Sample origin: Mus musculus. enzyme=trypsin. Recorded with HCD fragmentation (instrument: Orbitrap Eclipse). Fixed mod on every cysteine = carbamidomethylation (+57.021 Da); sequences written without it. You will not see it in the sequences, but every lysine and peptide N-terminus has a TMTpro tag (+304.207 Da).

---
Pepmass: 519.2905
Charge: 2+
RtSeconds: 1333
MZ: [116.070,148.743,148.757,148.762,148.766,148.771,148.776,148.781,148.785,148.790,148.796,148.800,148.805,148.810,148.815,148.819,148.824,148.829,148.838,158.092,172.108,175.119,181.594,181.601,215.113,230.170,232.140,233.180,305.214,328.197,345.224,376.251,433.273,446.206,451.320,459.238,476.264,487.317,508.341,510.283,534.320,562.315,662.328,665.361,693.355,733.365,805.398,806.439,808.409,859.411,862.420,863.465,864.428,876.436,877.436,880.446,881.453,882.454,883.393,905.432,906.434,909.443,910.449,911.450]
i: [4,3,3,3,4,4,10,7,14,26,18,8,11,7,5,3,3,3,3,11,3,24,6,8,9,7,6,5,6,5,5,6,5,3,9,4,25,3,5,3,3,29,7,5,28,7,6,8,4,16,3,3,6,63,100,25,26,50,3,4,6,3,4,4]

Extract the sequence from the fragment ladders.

The 2+ precursor ion, m/z 519.2905, has neutral mass 1036.566 Da.

y fragments, read from the C-terminus, starting with one water and one proton (19.018):
y1 175.119: +156.101 = R
y2 232.140: +57.021 = G
y3 345.224: +113.084 = L/I
y4 476.264: +131.040 = M
y ion 662.328: +186.064 = tentatively W, or A + D, or E + G, order unknown
Going from the last y ion to the whole peptide (MH+): 375.25 = A with the terminal +304.21

b-ion series, N-terminus onward, starting at 1.007 (a proton):
b1 376.251: +375.244 = A with the terminal +304.21
b2 433.273: +57.022 = G
b3 562.315: +129.042 = E
b4 693.355: +131.040 = M
b5 806.439: +113.084 = L/I
b6 863.465: +57.026 = G
The whole peptide (MH+ - H2O) lies 156.10 above the last b ion, matching R

Calculated mass 1036.566 Da; matched peptide AGEMLGR. The masses do not tell L from I, so that choice is not read from the ladders.

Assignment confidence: confident
What each peak is:
ion	m/z
y1	175.119
y2	232.140
y3	345.224
y4	476.264
y6	662.328
b1	376.251
b2	433.273
b3	562.315
b4	693.355
b5	806.439
b6	863.465
y1-17	158.092
y2-17	215.113
y3-17	328.197
y4-17	459.238
a3	534.320
a4	665.361
precursor-18(2+)	510.283
tag ion	305.214